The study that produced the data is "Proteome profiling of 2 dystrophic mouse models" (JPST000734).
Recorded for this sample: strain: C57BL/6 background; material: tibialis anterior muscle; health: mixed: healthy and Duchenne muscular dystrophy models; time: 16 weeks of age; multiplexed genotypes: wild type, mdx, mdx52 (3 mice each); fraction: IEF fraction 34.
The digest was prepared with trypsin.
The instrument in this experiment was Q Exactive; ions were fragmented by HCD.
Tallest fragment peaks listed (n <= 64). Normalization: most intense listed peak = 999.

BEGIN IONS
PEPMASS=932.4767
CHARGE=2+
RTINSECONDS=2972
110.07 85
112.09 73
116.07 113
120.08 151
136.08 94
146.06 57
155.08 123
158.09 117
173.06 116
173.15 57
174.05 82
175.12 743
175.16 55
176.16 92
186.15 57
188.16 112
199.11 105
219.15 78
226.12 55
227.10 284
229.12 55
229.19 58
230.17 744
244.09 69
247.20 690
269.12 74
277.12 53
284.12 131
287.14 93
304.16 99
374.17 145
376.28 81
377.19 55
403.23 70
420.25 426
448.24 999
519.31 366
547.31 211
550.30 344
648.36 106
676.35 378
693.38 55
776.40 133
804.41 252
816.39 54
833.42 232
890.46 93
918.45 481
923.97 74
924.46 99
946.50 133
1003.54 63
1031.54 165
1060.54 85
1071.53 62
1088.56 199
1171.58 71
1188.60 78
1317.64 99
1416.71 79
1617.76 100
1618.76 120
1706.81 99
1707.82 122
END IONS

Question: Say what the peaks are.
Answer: 175.12: y1 | 304.16: y2 | 403.23: y3 | 550.30: y4 | 776.40: y6 | 833.42: y7 | 946.50: y8 | 1060.54: y9 | 1188.60: y10 | 1317.64: y11 | 1416.71: y12 | 448.24: b1 | 547.31: b2 | 676.35: b3 | 804.41: b4 | 918.45: b5 | 1031.54: b6 | 1088.56: b7 | 158.09: y1-NH3 | 287.14: y2-NH3 | 816.39: y7-NH3 | 1171.58: y10-NH3 | 1071.53: b7-NH3 | 420.25: a1 | 519.31: a2 | 648.36: a3 | 890.46: a5 | 1003.54: a6 | 923.97: parent-NH3++ | 155.08: GP internal | 199.11: PE-CO internal | 227.10: PE internal | 229.12: VE internal | 277.12: EF internal | 284.12: GPE internal | 374.17: PEF internal | 112.09: R-NH3 immonium | 120.08: F immonium | 230.17: tag ion | 924.46: parent-NH3++ isotope

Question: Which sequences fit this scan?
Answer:
1. [TMT6plex]-W[Dioxidation]VEQNLGPEFVER, probability 90%